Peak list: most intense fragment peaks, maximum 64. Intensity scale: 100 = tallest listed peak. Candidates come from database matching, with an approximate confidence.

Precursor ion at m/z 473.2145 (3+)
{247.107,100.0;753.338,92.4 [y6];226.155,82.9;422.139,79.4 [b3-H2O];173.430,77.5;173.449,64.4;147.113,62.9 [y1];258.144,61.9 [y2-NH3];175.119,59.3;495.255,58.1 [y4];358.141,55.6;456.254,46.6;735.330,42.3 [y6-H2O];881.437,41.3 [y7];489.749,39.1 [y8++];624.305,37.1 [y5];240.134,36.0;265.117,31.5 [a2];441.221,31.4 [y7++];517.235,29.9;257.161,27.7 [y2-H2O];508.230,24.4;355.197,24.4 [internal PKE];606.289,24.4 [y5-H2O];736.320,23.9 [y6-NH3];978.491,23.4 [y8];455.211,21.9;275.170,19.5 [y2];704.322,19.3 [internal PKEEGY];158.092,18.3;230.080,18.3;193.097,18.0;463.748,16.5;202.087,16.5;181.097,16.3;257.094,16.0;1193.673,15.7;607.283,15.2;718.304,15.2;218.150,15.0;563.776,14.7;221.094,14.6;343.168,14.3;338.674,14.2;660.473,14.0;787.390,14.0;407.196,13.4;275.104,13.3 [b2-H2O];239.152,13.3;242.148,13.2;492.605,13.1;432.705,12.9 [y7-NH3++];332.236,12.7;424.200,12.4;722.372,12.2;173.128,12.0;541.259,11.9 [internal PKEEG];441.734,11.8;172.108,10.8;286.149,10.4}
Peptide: EYM(ox)PKEEGYQK (very strong, 99%)
PTMs: oxidation on M3 | Calculated monoisotopic mass: 1416.6231 Da | Precursor error: -1.0 ppm | Matched intensity: 44% | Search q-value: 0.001 | Measured neutral mass: 1416.622 Da

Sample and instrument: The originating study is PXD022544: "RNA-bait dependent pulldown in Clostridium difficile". Organism(s): Clostridioides difficile 630. Recorded for this sample: strain: 630; material: cell lysate; extract: RNA-bait pull-down eluate (streptavidin beads). The sample was digested using trypsin. Fragmentation: HCD; instrument: Orbitrap Fusion.